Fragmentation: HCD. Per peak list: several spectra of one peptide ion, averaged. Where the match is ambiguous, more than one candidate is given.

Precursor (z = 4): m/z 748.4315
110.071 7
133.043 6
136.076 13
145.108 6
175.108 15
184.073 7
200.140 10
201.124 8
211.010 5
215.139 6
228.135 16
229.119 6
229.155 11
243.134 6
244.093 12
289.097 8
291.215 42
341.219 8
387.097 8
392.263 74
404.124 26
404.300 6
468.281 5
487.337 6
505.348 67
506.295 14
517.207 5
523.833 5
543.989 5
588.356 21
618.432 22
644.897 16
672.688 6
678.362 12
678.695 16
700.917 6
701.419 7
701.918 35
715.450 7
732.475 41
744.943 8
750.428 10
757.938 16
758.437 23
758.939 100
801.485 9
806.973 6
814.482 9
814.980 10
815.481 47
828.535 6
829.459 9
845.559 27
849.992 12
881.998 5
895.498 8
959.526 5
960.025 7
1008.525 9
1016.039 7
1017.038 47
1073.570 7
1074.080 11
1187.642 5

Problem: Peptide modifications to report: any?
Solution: Yes, it has an iTRAQ 4-plex tag on the N-terminus, an iTRAQ 4-plex tag on K1, an iTRAQ 4-plex tag on K2, carbamidomethylation on C11 and an iTRAQ 4-plex tag on K20.

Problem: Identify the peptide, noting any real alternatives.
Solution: [+144.1021]-K[+144.1021]K[+144.1021]VEEELNNIC[+57.0215]QDILNLLTK[+144.1021] (high)

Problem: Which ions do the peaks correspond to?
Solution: 133.043 -> Imm-C(cam), 145.108 -> intact tag, 200.140 -> int(LN-CO), 201.124 -> int(VE-CO), 215.139 -> int(LT), 228.135 -> int(LN), 229.119 -> int(VE), 243.134 -> int(EL), 244.093 -> int(QD), 289.097 -> int(C[+57.0215]Q), 291.215 -> y1, 341.219 -> int(ILN), 392.263 -> y2, 404.124 -> int(C[+57.0215]QD), 468.281 -> b8+++, 487.337 -> y3-H2O, 505.348 -> y3, 506.295 -> b9+++, 517.207 -> int(IC[+57.0215]QD), 523.833 -> b5++, 543.989 -> b10+++, 588.356 -> b6++, 618.432 -> y4, 644.897 -> b7++, 678.362 -> b13+++, 678.695 -> b13+++ isotope, 701.918 -> b8++, 715.450 -> y5-NH3, 732.475 -> y5, 750.428 -> b9-NH3++, 758.939 -> b9++, 806.973 -> b10-NH3++, 815.481 -> b10++, 828.535 -> y6-NH3, 829.459 -> b17+++, 845.559 -> y6, 895.498 -> b11++, 959.526 -> b12++, 960.025 -> b12++ isotope, 1008.525 -> b13-NH3++, 1017.038 -> b13++

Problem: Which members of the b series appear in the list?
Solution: b5, b6, b7, b8, b9, b10, b11, b12, b13 and b17.